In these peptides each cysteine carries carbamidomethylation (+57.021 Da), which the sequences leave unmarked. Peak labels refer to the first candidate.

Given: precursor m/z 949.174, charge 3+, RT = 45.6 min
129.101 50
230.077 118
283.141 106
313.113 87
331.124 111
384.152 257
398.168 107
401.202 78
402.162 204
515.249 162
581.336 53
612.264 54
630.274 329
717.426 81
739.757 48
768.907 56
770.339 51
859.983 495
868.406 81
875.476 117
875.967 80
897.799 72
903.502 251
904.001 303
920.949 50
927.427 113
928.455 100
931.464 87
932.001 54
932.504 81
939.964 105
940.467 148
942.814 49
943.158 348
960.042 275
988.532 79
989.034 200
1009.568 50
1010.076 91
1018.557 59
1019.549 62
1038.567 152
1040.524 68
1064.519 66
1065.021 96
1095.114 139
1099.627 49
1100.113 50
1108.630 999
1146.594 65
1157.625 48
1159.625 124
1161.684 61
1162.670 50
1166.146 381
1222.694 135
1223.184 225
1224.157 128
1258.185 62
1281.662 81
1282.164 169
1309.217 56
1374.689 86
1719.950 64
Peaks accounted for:
1161.684: y10
581.336: y10 2+
859.983: y15 2+
903.502: y16 2+
960.042: y17 2+
1009.568: y18 2+
1108.630: y20 2+
1166.146: y21 2+
1222.694: y22 2+
1258.185: y23 2+
230.077: b2
331.124: b3
402.162: b4
515.249: b5
630.274: b6
927.427: b9
1040.524: b10
1099.627: y20-H2O 2+
1100.113: y20-NH3 2+
1157.625: y21-NH3 2+
313.113: b3-H2O
384.152: b4-H2O
612.264: b6-H2O
943.158: parent-H2O 3+
401.202: internal DTAL
904.001: y16 2+ 13C
1010.076: y18 2+ 13C
Match: NDTALDPTVLSPPSLYPSVDKHLLPR, probability 0.90
Calculated mass: 2844.5022 Da
Explained intensity: 60%
Cleavages seen: 10 of 25
Order taken from the database: N1-D2, P7-T8, P12-Y16, P17-R26
Probably mixed in: PGQDEELVNLNVGGFKQSVDQSTLLR/3 at m/z 948.49, with b3 283.141, b4 398.168, y6 717.426, b8 868.406, y9 1018.557

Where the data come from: Precursor fragmentation: HCD. Origin: chemical peptide synthesis.